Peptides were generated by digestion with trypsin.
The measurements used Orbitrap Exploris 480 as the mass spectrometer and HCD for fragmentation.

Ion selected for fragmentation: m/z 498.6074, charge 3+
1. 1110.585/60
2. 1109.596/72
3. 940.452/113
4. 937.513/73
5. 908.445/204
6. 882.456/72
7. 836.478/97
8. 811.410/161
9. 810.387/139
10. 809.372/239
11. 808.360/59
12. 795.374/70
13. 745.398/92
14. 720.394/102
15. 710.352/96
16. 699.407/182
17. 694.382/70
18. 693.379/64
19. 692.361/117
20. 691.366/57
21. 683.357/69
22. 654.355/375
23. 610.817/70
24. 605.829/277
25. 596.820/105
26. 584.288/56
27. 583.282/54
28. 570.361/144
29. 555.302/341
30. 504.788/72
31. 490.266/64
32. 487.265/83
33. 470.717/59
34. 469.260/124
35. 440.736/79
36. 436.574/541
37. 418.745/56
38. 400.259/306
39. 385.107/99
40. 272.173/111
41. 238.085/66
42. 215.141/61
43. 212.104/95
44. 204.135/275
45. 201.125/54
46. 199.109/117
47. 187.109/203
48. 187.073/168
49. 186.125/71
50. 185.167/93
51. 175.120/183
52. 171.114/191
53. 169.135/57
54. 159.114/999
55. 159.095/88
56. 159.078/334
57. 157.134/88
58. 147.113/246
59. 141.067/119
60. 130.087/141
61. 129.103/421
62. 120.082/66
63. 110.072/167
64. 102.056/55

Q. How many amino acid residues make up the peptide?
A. 15 residues in total.

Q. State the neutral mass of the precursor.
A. (m/z − 1.00728) × 3 = 1492.800 Da.

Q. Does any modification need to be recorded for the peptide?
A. No, none.

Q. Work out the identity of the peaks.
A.
ion	m/z
y1	147.11
y2	204.14
y4	400.26
y6	570.36
y7	699.41
y8	836.48
y9	937.51
y9++	469.26
y11	1109.60
y11++	555.30
y12++	605.83
y13++	654.36
y13+++	436.57
b2	187.11
y1-H2O	129.10
y1-NH3	130.09
y2-H2O	186.13
y12-H2O++	596.82
a2	159.11
int(EG-CO)	159.08
int(GL)	171.11
int(EG)	187.07
int(PT)	199.11
E immonium	102.06
H immonium	110.07

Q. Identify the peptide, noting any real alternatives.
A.
* SVPTTATHEGLPVGK - 0.99